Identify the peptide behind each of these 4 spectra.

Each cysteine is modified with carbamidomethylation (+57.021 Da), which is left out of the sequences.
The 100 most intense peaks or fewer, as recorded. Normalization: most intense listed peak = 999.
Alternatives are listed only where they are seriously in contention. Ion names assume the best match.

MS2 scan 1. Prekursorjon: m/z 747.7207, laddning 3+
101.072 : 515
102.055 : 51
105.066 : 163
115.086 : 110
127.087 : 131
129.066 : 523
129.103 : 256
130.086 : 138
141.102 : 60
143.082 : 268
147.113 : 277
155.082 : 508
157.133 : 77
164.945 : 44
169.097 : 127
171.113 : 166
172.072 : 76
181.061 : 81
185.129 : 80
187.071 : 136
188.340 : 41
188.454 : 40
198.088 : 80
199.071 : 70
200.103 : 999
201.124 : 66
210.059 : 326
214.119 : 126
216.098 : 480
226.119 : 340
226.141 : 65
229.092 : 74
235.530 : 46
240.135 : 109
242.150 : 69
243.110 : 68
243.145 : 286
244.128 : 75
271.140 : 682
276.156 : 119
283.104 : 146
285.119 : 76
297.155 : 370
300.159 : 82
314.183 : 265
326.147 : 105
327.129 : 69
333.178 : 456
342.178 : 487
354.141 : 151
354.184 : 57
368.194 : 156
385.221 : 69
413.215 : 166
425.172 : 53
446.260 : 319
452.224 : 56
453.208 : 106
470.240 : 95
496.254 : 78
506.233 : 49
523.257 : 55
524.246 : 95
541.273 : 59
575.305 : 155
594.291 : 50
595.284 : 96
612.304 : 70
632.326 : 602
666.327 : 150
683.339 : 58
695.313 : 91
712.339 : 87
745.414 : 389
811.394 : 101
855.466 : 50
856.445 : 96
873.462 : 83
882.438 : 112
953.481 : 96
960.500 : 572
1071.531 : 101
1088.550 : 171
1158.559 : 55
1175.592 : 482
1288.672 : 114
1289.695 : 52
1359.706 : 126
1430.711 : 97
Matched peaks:
| m/z | ion |
|---|---|
| 200.103 | b3 |
| 271.140 | b4 |
| 632.326 | y6 |
| 960.500 | y9 |
| 129.066 | b2 |
| 101.072 | a2 |
| 342.178 | b5 |
| 1175.592 | y11 |
| 216.098 | int(SQ) |
| 333.178 | y3 |
| 745.414 | y7 |
| 446.260 | y4 |
| 243.145 | a4 |
| 147.113 | y1 |
| 143.082 | int(AA) |
| 314.183 | a5 |
| 129.103 | y1-18 |
| 1088.550 | y10 |
| 413.215 | b6 |
| 171.113 | int(AV) |
| 575.305 | y5 |
| 130.086 | y1-17 |
| 187.071 | int(GE) |
| 214.119 | int(AAA) |
| 1359.706 | y13 |
| 276.156 | y2 |
| 1288.672 | y12 |
| 882.438 | b12 |
| 115.086 | int(AA-28) |
| 1071.531 | y10-17 |
| 953.481 | b13 |
| 856.445 | y8-17 |
| 470.240 | b7 |
| 695.313 | b10-17 |
| 712.339 | b10 |
| 873.462 | y8 |
| 198.088 | int(SQ-18) |
| 185.129 | int(AL) |
| 157.133 | int(AL-28) |
| 172.072 | int(GN) |
| 229.092 | int(GNG) |
| 385.221 | a6 |
| 242.150 | int(QL) |
| 243.110 | int(AGN) |
| 201.124 | int(LS) |
| 452.224 | b7-18 |
| 1158.559 | y11-17 |
| 102.055 | Imm-E |
| 855.466 | y8-18 |
Ranking:
* GAAAAAGNGAVAALSQSQLGELGEK, 99%
PTMs: none | Error: +0.3 ppm | Intensity explained: 71% | Precursor neutral mass: 2240.140 Da

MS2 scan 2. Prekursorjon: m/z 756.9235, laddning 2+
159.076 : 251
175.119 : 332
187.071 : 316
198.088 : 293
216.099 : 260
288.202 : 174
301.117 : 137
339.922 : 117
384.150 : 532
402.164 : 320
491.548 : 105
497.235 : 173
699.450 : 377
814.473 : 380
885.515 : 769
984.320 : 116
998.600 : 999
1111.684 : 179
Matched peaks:
| m/z | ion |
|---|---|
| 998.600 | y9 |
| 885.515 | y8 |
| 384.150 | b4-18 |
| 814.473 | y7 |
| 699.450 | y6 |
| 175.119 | y1 |
| 402.164 | b4 |
| 187.071 | b2 |
| 198.088 | int(NT-18) |
| 216.099 | int(NT) |
| 159.076 | a2 |
| 1111.684 | y10 |
| 288.202 | y2 |
| 497.235 | b5-18 |
| 301.117 | b3 |
Ranking:
* DANTLLADVQALLR, 99%
PTMs: none | Error: +1.1 ppm | Intensity explained: 94% | From protein: DUF883 domain-containing protein (H16_A1994, Q0KA77) | Precursor neutral mass: 1511.832 Da

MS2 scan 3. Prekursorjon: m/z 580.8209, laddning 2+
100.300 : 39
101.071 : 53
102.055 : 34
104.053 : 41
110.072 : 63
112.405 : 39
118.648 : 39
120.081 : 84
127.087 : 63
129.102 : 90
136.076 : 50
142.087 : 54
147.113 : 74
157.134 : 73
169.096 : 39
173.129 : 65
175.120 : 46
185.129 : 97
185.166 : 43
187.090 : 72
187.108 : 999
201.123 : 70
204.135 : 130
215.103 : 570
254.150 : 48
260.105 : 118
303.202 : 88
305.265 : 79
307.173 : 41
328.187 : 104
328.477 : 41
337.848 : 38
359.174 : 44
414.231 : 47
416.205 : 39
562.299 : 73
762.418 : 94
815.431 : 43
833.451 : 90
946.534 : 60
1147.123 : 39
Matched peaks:
| m/z | ion |
|---|---|
| 187.108 | a2 |
| 215.103 | b2 |
| 204.135 | y2 |
| 260.105 | int(MQ) |
| 328.187 | b3 |
| 185.129 | int(LA) |
| 762.418 | y7 |
| 833.451 | y8 |
| 129.102 | y1-18 |
| 303.202 | y3 |
| 147.113 | y1 |
| 562.299 | y5 |
| 157.134 | int(LA-28) |
| 201.123 | int(TV) |
| 173.129 | int(TV-28) |
| 946.534 | y9 |
| 101.071 | Imm-Q |
| 414.231 | y4-17 |
| 359.174 | int(VMQ) |
| 815.431 | y8-18 |
| 104.053 | Imm-M |
Ranking:
* DVLATVMQVGK, 99%
PTMs: none | Error: +0.1 ppm | Intensity explained: 75% | From protein: 3-hydroxyacyl-CoA dehydrogenase (H16_A1526, Q0KBG3) | Precursor neutral mass: 1159.627 Da

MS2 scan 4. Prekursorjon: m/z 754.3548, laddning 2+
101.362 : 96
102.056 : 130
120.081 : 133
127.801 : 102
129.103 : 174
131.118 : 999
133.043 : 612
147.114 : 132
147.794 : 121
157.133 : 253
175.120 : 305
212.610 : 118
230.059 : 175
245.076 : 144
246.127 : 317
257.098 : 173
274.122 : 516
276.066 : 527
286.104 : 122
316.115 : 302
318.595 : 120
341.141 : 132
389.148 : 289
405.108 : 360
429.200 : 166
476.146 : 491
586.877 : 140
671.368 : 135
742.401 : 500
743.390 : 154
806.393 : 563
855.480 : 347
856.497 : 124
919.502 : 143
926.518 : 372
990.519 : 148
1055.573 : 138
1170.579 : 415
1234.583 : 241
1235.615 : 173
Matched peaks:
| m/z | ion |
|---|---|
| 133.043 | Imm-C(cam) |
| 806.393 | y6 |
| 274.122 | b2 |
| 742.401 | y6-64 |
| 476.146 | int(CDEA) |
| 926.518 | y8-64 |
| 405.108 | int(CDE) |
| 855.480 | y7-64 |
| 246.127 | a2 |
| 175.120 | y1 |
| 316.115 | int(DEA) |
| 389.148 | b3 |
| 1234.583 | y10 |
| 429.200 | int(DEAI) |
| 990.519 | y8 |
| 102.056 | Imm-E |
Ranking:
* ICDEAIANWM(ox)LR, 90%
PTMs: oxidation on M10 | Error: -0.6 ppm | Intensity explained: 53% | From protein: Uncharacterized protein (H16_A2510, Q0K8S3) | Precursor neutral mass: 1506.695 Da

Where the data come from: The biological source of the sample is Cupriavidus necator H16. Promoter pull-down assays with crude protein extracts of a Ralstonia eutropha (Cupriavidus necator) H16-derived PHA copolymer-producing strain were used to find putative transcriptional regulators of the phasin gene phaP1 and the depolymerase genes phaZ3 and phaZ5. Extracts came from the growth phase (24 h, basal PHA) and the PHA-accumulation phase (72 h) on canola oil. The proteins were cleaved with trypsin. Spectrometer: Q Exactive HF. Fragment peaks have been charge-reduced to 1+ wherever their charge could be determined.